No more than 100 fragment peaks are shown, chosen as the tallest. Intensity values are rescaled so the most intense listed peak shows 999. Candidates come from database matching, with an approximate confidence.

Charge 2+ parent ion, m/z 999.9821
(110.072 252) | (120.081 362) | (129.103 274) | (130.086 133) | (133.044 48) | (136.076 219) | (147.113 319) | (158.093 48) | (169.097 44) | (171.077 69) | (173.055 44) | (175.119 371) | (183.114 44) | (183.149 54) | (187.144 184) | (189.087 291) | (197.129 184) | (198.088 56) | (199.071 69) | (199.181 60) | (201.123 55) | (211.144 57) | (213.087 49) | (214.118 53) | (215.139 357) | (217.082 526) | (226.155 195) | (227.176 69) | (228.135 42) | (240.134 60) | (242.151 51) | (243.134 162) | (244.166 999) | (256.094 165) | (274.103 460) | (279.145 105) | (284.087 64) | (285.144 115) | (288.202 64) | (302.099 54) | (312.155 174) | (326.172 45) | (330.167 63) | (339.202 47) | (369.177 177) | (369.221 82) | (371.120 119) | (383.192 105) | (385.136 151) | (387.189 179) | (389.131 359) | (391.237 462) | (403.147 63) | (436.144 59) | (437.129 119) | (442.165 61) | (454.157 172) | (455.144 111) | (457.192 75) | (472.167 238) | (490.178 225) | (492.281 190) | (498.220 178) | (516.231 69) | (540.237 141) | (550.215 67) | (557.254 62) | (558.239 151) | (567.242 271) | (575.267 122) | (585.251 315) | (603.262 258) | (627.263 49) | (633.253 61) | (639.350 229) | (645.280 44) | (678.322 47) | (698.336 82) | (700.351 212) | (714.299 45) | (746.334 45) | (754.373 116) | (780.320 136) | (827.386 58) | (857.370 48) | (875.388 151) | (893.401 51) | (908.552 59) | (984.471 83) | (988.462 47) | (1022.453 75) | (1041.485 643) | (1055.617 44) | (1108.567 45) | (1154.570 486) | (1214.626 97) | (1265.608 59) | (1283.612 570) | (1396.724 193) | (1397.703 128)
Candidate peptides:
1. SEGDTLIELGTEDFTFPK (prob. 99%)
Intensity explained: 64%
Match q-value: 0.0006
Observed mass: 1997.950 Da
Residues the ladder does not order: S1-E2, T11-E12
Assigned peaks: immonium F at 120.081, y1-18 at 129.103, y1-17 at 130.086, y1 at 147.113, internal GD at 173.055, internal TL-28 at 187.144, a2 at 189.087, internal TL-18 at 197.129, b2-18 at 199.071, internal LI-28 at 199.181, internal TL at 215.139, b2 at 217.082, y2-18 at 226.155, internal LI at 227.176, internal IE at 243.134, y2 at 244.166, b3-18 at 256.094, b3 at 274.103, internal EGD-18 at 284.087, internal EGD at 302.099, internal DTL-18 at 312.155, internal DTL at 330.167, b4-18 at 371.120, internal GDTL at 387.189, b4 at 389.131, y3 at 391.237, internal EGDT at 403.147, b5-18 at 472.167, b5 at 490.178, y4 at 492.281, a6 at 575.267, b6-18 at 585.251, b6 at 603.262, y5 at 639.350, b7-18 at 698.336, y6 at 754.373, b8-18 at 827.386, y8 at 984.471, y9 at 1041.485, y10 at 1154.570, y11-18 at 1265.608, y11 at 1283.612

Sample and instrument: The study covers Spodoptera frugiperda and Trichoplusia ni. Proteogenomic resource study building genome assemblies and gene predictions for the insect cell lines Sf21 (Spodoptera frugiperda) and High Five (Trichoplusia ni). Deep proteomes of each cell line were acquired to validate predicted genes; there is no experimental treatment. Recorded for this sample: strain: Sf21; material: cells; extract: tryptic peptides, high pH reversed-phase prefractionated; method: MaxQuant Andromeda peak list, HCD FTMS. The protease used was trypsin. Where isotope peaks gave a fragment's charge, it was converted to its singly charged m/z.